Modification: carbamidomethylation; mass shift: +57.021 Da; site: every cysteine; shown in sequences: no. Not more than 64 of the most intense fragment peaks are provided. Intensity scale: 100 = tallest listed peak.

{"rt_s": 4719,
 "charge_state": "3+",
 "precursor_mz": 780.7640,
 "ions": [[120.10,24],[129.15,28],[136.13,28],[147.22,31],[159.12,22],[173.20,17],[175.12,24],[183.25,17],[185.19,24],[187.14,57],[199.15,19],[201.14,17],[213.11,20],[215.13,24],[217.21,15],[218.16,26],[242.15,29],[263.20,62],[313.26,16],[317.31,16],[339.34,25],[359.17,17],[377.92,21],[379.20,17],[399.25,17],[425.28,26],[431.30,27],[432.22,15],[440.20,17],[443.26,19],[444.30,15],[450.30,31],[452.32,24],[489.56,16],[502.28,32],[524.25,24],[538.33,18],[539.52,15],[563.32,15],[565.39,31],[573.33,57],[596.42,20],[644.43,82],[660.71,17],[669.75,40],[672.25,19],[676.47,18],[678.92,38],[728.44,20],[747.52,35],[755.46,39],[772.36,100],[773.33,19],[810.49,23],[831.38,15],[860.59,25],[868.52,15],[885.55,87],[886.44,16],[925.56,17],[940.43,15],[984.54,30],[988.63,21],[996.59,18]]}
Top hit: KPLIISGTN[Deamidated]AGSSEVIQAAANVAK (fairly confident, 95%)
PTMs: deamidation on N9
Precursor error: +0.2 ppm
Cleavages seen: 16 of 23
Neutral mass: 2339.270 Da
Residues the ladder does not order: K1-L3, S6-T8, G11-E14
Peak labels: y1 = 147.22, y2 = 218.16, y3 = 317.31, y3++ = 159.12, y4 = 431.30, y5 = 502.28, y6 = 573.33, y7 = 644.43, y8 = 772.36, y9 = 885.55, y9++ = 443.26, y10 = 984.54, b3 = 339.34, b4 = 452.32, b5 = 565.39, b8 = 810.49, b9 = 925.56, b10 = 996.59, b14++ = 678.92, b15++ = 728.44, y1-H2O = 129.15, y2-NH3 = 201.14, y8-NH3 = 755.46, y9-NH3 = 868.52, y8 13C = 773.33, y9 13C = 886.44

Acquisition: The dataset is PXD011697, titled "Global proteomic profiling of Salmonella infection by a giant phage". Recorded for this sample: organism: Salmonella enterica serovar Typhimurium; material: cells; medium: M9CA medium with glucose. The enzyme used for digestion was trypsin. Data were collected on Orbitrap Fusion Lumos. Fragment masses are of low resolution, good to about 0.5 m/z.